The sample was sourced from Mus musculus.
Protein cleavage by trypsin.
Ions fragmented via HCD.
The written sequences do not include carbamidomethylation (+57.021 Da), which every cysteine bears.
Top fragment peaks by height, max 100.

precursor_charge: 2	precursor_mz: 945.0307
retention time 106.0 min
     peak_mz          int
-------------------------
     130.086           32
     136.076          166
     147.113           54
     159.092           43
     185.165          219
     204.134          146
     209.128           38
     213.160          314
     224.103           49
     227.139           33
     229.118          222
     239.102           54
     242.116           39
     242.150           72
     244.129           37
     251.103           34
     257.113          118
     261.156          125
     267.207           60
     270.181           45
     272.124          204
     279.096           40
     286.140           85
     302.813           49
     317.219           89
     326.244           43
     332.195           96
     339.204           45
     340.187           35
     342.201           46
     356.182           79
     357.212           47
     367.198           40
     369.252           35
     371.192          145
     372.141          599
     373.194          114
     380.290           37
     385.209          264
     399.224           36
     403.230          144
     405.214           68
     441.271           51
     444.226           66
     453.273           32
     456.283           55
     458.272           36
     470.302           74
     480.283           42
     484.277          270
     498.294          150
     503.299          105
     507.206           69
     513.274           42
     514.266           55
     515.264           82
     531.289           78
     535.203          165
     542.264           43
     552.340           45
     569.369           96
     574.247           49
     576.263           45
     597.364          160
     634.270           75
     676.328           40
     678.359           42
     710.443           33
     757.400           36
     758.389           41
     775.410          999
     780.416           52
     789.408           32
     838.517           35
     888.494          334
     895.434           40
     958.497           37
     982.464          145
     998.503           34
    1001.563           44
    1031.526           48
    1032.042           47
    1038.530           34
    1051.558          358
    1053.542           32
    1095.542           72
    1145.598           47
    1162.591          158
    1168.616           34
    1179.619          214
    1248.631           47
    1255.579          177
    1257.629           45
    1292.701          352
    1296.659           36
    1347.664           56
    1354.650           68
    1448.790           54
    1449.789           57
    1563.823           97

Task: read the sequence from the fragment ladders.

With m/z 945.0307 and charge 2+, the precursor has a neutral mass of 1888.047 Da.

y ladder as read from the C-terminus, with water plus a proton (19.018) as the base:
y1 147.113: +128.095 = K
y2 204.134: +57.021 = G
y3 261.156: +57.022 = G
y4 332.195: +71.039 = A
y5 403.230: +71.035 = A
y6 531.289: +128.059 = Q
y7 678.359: +147.070 = F
y8 775.410: +97.051 = P
y9 888.494: +113.084 = L/I
y10 1051.558: +163.064 = Y
y11 1179.619: +128.061 = Q
y12 1292.701: +113.082 = L/I
y? 1448.790: +156.089 = possibly R, or G + V (order not shown)
y? 1563.823: +115.033 = D
From the final y ion to the whole peptide (MH+): 325.23 = a gap (residues unknown)

b-ion ladder, read starting at the N-terminus, from a single proton (1.007):
b2 213.160: +212.153 = possibly L/I + V (order not shown)
b3 326.244: +113.084 = L/I
b4 441.271: +115.027 = D
b5 498.294: +57.023 = G
b6 597.364: +99.070 = V
b7 710.443: +113.079 = L/I
b9 1001.563: +291.120 = possibly Q + Y (order not shown)

These singly charged ions give only part of the sequence: [gap 212.153]LDGVLQYLPFQAAGGK. I and L are not distinguished.

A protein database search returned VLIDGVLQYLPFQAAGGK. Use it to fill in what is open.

212.153: VL, 212.152 by calculation
Peptide mass: 1888.046 Da (calculated).

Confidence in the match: 99%
Ion assignments:
m/z 147.113: y1
m/z 204.134: y2
m/z 261.156: y3
m/z 332.195: y4
m/z 403.230: y5
m/z 531.289: y6
m/z 678.359: y7
m/z 775.410: y8
m/z 888.494: y9
m/z 1051.558: y10
m/z 1179.619: y11
m/z 1292.701: y12
m/z 1448.790: y14
m/z 1563.823: y15
m/z 213.160: b2
m/z 326.244: b3
m/z 441.271: b4
m/z 498.294: b5
m/z 597.364: b6
m/z 710.443: b7
m/z 1001.563: b9
m/z 130.086: y1-NH3
m/z 244.129: y3-NH3
m/z 514.266: y6-NH3
m/z 758.389: y8-NH3
m/z 1162.591: y11-NH3
m/z 480.283: b5-H2O
m/z 185.165: a2
m/z 470.302: a5
m/z 569.369: a6
m/z 229.118: internal ID
m/z 242.150: internal LQ
m/z 270.181: internal GVL
m/z 272.124: internal DGV
m/z 286.140: internal IDG
m/z 342.201: internal LID
m/z 385.209: internal IDGV
m/z 399.224: internal LIDG
m/z 405.214: internal LQY
m/z 444.226: internal PFQA
m/z 515.264: internal PFQAA
m/z 136.076: immonium Y
m/z 1449.789: y14 iso1